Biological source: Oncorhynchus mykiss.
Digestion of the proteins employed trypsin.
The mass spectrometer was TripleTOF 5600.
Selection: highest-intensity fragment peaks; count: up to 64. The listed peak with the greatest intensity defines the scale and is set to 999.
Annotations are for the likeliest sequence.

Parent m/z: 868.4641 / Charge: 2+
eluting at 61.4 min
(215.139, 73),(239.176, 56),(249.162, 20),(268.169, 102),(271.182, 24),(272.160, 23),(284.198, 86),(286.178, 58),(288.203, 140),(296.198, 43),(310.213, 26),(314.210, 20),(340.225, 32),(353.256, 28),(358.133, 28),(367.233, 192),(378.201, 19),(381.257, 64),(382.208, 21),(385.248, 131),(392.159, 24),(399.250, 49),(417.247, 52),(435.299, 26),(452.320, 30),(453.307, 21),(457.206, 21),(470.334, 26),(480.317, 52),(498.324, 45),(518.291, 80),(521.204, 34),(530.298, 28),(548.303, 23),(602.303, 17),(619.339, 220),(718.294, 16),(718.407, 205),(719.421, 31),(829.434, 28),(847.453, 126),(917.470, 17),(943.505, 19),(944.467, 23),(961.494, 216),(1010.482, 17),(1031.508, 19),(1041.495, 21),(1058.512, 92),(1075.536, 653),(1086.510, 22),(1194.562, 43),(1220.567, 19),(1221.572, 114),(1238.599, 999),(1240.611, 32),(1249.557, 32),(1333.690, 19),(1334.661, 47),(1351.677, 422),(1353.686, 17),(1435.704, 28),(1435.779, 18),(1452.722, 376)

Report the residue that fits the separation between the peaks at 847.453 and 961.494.
The gap amounts to 114.041; the matching residue is asparagine (N) at residue mass 114.043.

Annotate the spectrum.
288.203 y2; 417.247 y3; 518.291 y4; 619.339 y5; 718.407 y6; 847.453 y7; 961.494 y8; 1075.536 y9; 1238.599 y10; 1351.677 y11; 1452.722 y12; 284.198 b3; 385.248 b4; 498.324 b5; 829.434 y7-H2O; 944.467 y8-NH3; 1058.512 y9-NH3; 1221.572 y10-NH3; 1333.690 y11-H2O; 1334.661 y11-NH3; 1435.704 y12-NH3; 367.233 b4-H2O; 480.317 b5-H2O; 470.334 a5; 215.139 LT internal; 286.178 ALT internal; 358.133 NNE internal; 378.201 TLY internal; 457.206 NNEV internal

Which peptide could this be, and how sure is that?
VALTLYNNEVTTEIR - 99%

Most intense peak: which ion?
Identity of m/z 1238.599: y10 - the last 10 residues (YNNEVTTEIR), charge 1+.

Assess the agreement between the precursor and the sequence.
The expected m/z is 868.4649, making the error -0.9 ppm.

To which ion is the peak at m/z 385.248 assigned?
For m/z 385.248, the assignment is b4: the first 4 residues (VALT), charge 1+.

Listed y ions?
y2, y3, y4, y5, y6, y7, y8, y9, y10, y11 and y12.